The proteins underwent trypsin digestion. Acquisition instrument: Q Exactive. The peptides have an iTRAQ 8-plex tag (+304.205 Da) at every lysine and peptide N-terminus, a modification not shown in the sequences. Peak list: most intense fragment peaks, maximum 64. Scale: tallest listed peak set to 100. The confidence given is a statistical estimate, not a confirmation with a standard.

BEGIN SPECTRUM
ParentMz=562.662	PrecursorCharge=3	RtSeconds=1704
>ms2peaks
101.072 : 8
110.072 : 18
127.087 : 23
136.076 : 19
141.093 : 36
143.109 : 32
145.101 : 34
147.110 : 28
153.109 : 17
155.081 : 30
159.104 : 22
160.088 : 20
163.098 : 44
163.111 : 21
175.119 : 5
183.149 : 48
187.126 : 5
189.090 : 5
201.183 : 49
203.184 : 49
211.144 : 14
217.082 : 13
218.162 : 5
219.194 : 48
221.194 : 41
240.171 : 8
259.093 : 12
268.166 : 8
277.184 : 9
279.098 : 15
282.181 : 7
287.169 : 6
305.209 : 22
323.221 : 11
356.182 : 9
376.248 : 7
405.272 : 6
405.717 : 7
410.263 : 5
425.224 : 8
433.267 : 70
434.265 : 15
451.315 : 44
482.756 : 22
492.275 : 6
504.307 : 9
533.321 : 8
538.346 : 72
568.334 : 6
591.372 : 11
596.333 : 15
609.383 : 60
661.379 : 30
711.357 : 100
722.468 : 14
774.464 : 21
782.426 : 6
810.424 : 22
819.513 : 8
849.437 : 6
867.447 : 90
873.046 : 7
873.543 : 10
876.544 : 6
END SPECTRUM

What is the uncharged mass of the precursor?
Computed: 1684.964 Da. Method: (m/z − 1.00728) × 3.

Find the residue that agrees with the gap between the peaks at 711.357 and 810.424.
Observed difference: 99.067. Matching residue: valine (V). Residue mass: 99.068.

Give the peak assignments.
101.072 (Q immonium), 136.076 (Y immonium), 268.166 (internal GPL), 282.181 (internal PLA), 305.209 (whole tag), 405.272 (a1), 410.263 (y5^2), 433.267 (b1), 451.315 (y1), 538.346 (y2), 568.334 (a2), 591.372 (y3-H2O), 596.333 (b2), 609.383 (y3), 711.357 (b3), 722.468 (y4), 782.426 (a4), 810.424 (b4), 819.513 (y5), 849.437 (b5-H2O), 867.447 (b5), 876.544 (y6)

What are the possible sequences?
  QYN(deam)VGPLASK, probability 99%

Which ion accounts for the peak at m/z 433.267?
m/z 433.267 is labelled b1, which refers to the first residue (Q), charge 1+.

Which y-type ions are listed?
y1, y2, y3, y4, y5 and y6.